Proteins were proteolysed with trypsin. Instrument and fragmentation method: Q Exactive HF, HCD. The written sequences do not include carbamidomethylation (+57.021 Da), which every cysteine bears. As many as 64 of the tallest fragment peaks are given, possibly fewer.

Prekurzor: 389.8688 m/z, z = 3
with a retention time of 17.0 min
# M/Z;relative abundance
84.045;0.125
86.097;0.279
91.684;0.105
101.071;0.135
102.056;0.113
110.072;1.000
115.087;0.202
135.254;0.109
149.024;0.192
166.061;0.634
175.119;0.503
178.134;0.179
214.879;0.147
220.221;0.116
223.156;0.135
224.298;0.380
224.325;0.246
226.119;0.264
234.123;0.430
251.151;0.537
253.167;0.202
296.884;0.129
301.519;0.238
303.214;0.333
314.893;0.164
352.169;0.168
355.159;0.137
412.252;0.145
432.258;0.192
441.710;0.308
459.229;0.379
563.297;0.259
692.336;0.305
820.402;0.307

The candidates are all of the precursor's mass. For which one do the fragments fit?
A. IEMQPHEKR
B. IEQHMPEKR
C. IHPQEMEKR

C fits best. Matched b and y fragment ions: 3 for A, 3 for B and 8 for C.

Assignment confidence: secure
Marked peaks:
y1	175.12
y2	303.21
y3	432.26
y4	563.30
y5	692.34
y6	820.40
y7++	459.23
b2	251.15
a2	223.16
int PQ	226.12
int PQE	355.16
imm(E-H2O)	84.05
imm(L/I)	86.10
imm(Q)	101.07
imm(E)	102.06
imm(H)	110.07